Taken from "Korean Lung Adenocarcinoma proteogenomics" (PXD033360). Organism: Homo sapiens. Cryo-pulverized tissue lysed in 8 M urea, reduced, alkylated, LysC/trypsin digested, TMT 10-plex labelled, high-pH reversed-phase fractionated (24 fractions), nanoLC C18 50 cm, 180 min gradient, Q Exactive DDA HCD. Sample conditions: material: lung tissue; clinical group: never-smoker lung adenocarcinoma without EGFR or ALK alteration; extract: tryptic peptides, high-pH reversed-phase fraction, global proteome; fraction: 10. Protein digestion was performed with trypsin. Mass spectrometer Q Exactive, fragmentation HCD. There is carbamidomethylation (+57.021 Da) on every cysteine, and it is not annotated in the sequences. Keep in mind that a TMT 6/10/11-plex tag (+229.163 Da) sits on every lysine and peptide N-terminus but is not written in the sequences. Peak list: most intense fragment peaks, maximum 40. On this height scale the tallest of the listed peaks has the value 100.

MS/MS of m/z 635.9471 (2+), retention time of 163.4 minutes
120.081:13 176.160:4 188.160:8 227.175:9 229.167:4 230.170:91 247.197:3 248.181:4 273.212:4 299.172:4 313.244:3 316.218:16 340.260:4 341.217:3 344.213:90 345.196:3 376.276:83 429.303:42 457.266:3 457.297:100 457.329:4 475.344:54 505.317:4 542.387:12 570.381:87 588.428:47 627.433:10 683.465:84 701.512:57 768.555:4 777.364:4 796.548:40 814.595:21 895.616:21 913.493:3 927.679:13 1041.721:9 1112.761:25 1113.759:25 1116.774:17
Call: NLILLVK
P(correct): 99%
PTMs: only the fixed ones | Molecular formula: C55[13C]8H113N11[15N]2O13 | Monoisotopic mass: 1269.8790 Da | Protein match: 2'-5'-oligoadenylate synthase 3 (OAS3, Q9Y6K5) | Organism: Homo sapiens | Measured neutral mass: 1269.880 Da | Residues the ladder does not order: none
Ion assignments:
227.175  int(LI)
230.170  intact tag
316.218  a1+
340.260  int(LIL)
344.213  b1+
376.276  y1+
429.303  a2+
457.297  b2+
475.344  y2+
542.387  a3+
570.381  b3+
588.428  y3+
627.433  p-NH3++
683.465  b4+
701.512  y4+
768.555  a5+
796.548  b5+
814.595  y5+
895.616  b6+
927.679  y6+